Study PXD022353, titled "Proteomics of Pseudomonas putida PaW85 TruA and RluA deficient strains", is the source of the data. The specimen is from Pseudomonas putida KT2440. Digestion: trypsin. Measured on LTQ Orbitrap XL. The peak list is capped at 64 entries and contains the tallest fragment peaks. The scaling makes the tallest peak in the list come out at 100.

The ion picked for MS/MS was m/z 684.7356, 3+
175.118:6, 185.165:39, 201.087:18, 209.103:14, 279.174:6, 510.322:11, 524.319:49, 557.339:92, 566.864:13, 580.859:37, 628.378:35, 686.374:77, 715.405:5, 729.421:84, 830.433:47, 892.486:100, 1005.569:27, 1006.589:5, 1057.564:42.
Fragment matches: y(1) = 175.118, y(5) = 557.339, y(5)++ = 279.174, y(6) = 628.378, y(7) = 729.421, y(8) = 892.486, y(9) = 1005.569, b(9)++ = 524.319, b(10)++ = 580.859, a(2) = 185.165
Rank 1: IVDKHKVNILYTAPTAIR
Confidence: 0.90
Also possible: nothing close
Mods: none; Monoisotopic mass: 2051.1891 Da; Precursor error: -2.0 ppm; Share of listed intensity explained: 67%; Bond coverage: 6 of 17; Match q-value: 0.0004; From protein: Acetyl-coenzyme A synthetase 1 (acsA1, Q88EH6); Taxon: Pseudomonas putida; Precursor neutral mass: 2051.185 Da